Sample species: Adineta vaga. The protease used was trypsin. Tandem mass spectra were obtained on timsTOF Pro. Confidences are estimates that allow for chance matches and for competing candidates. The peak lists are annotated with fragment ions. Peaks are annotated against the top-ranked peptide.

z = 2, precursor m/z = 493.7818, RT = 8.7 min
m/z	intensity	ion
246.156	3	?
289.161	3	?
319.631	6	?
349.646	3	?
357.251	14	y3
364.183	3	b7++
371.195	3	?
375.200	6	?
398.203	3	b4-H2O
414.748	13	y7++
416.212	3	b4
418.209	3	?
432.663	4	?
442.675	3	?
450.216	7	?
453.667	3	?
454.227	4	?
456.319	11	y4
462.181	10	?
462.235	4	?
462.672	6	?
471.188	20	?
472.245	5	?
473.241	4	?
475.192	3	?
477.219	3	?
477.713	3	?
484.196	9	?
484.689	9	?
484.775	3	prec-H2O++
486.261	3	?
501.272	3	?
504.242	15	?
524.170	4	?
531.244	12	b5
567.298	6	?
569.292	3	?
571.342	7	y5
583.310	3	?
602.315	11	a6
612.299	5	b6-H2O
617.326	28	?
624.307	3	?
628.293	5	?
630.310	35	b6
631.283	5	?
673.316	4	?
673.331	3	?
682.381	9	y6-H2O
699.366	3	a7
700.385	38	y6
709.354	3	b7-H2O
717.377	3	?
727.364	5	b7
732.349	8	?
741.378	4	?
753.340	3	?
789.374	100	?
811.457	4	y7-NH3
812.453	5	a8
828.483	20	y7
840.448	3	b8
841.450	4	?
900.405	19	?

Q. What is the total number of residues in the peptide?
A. 9 amino acid residues.

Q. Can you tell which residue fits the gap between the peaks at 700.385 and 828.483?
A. The residue matching the gap of 128.098 is lysine (K), residue mass 128.095.

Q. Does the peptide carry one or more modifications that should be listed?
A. No, nothing to report.

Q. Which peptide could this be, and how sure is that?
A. SAKEDVPIK
Estimated confidence: high

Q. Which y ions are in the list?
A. y3, y4, y5, y6 and y7.

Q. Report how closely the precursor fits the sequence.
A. The expected m/z is 493.7795, making the error +4.7 ppm.

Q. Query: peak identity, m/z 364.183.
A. m/z 364.183 is identified as b7++, representing the first 7 residues (SAKEDVP), charge 2+.

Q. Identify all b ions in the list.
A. b4, b5, b6, b7 and b8.